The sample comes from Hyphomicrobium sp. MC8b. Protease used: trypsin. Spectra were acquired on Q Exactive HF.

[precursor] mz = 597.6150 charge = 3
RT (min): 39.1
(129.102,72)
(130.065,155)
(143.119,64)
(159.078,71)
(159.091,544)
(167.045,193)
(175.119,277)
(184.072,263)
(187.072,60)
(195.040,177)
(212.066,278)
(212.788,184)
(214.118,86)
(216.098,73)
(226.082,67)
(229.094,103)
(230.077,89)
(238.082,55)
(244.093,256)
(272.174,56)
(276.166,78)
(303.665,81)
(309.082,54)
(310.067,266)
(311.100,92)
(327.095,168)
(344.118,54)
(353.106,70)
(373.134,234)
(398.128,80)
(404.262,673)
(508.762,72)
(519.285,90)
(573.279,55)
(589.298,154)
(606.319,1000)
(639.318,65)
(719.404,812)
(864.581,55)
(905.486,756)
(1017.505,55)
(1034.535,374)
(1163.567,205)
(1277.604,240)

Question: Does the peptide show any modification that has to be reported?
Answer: No modifications to list.

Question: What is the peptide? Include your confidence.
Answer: NNDAVNEEWISDKTR
Confidence in the match: 0.99

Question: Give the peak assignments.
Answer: 159.078 internal-DA-CO; 159.091 immonium W; 175.119 y1; 187.072 internal-DA; 212.066 b2-NH3; 214.118 internal-VN; 216.098 internal-NE-CO; 226.082 internal-NE-H2O; 229.094 b2; 230.077 internal-ND; 244.093 internal-NE; 276.166 y2; 303.665 y5++; 327.095 b3-NH3; 344.118 b3; 373.134 internal-NEE; 398.128 b4-NH3; 404.262 y3; 508.762 y8-H2O++; 519.285 y4; 573.279 y9-H2O++; 589.298 y5-NH3; 606.319 y5; 639.318 y10++; 719.404 y6; 905.486 y7; 1017.505 y8-NH3; 1034.535 y8; 1163.567 y9; 1277.604 y10

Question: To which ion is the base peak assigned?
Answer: The peak at m/z 606.319 is assigned to y5, which represents the last 5 residues (SDKTR), charge 1+.